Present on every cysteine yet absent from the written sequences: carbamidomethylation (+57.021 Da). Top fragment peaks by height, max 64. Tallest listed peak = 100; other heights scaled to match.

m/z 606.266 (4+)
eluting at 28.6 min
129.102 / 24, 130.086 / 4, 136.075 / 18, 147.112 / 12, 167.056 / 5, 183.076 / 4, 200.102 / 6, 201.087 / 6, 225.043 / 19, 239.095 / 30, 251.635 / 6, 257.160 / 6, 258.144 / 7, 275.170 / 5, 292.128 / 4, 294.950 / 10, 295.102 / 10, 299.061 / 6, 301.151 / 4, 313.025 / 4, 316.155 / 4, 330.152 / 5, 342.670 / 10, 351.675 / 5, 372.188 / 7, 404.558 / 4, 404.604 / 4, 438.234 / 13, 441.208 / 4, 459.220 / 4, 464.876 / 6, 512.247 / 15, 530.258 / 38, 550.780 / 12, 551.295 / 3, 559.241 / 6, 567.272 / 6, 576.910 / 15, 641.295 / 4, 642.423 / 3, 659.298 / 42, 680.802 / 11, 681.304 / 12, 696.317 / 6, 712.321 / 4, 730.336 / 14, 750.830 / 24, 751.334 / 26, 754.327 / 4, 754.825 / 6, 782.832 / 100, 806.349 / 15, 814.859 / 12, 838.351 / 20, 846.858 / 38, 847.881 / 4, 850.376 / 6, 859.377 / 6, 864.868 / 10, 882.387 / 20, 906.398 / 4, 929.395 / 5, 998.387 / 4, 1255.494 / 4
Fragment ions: 129.102 y1-H2O, 130.086 y1-NH3, 136.075 immonium Y, 147.112 y1, 183.076 int AE-H2O, 200.102 int AQ, 201.087 int AE, 257.160 y2-H2O, 258.144 y2-NH3, 275.170 y2, 292.128 int YQ, 301.151 b3, 330.152 b7^2, 438.234 y3, 441.208 b5-H2O, 459.220 b5, 512.247 b6-H2O, 530.258 b6, 559.241 y8^2, 567.272 y4, 641.295 b7-H2O, 659.298 b7, 680.802 y10^2, 681.304 y10^2 M+1, 696.317 y5, 712.321 b8-H2O, 730.336 b8, 750.830 y12-CH4SO^2, 751.334 y12-CH4SO^2 M+1, 754.327 y11^2, 754.825 y11^2 M+1, 782.832 y12^2, 814.859 y13-CH4SO^2, 838.351 y13-NH3^2, 846.858 y13^2, 850.376 y14-CH4SO^2, 859.377 y6, 882.387 y14^2
Candidates:
1. GDKSAAEAQGM(+15.99)SREEYEEYQK 99%
Elemental formula: C99H152N28O41S | Calculated mass: 2421.0390 Da | Matched intensity: 72% | Protein match: Complexin-3 (CPLX3, Q8WVH0) | Protein positions: 29-49 | Species: Homo sapiens | Residues whose order the peaks leave open: G1-K3, S4-A5, S12-R13

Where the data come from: The sample material stems from Homo sapiens. The fragments were produced by HCD.